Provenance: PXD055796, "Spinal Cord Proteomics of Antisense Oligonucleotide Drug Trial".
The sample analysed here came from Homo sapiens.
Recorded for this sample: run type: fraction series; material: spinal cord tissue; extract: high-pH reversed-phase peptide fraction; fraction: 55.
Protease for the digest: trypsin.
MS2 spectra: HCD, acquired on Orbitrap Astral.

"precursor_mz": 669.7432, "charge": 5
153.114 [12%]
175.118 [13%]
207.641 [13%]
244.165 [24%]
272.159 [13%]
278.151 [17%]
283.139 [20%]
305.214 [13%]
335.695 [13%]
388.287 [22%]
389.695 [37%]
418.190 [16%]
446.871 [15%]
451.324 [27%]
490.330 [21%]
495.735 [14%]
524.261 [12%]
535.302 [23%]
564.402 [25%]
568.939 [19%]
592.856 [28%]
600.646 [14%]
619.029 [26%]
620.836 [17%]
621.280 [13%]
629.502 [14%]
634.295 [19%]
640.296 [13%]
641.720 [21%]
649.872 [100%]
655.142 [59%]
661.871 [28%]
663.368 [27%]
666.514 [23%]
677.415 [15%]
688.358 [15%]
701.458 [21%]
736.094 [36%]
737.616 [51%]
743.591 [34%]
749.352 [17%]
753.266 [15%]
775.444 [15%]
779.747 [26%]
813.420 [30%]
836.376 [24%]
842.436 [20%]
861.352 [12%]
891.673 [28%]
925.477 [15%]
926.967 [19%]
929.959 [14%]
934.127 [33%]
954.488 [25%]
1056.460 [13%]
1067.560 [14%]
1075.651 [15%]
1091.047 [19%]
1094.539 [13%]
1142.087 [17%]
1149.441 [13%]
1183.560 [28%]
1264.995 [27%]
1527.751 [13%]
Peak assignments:
451.324	y1 +K(tmtpro)
564.402	y2 +L
701.458	y3 +H
779.747	y14+++
813.420	y15+++ +T
535.302	b2 +(tmtpro)-TE
663.368	b3 +Q
842.436	b9++
305.214	cleaved tag
ID: (tmtpro)-TEQDETGK(tmtpro)WNEDEDQMVHLK(tmtpro) 0.90
Modifications: a TMTpro tag on the N-terminus, a TMTpro tag on K8 and a TMTpro tag on K20; Protein: Dihydropyrimidine dehydrogenase [NADP(+)] (DPYD, Q12882); Organism: Homo sapiens; Order not shown by the fragments: T1-E2, D4-E5, G7-W9, N10-V17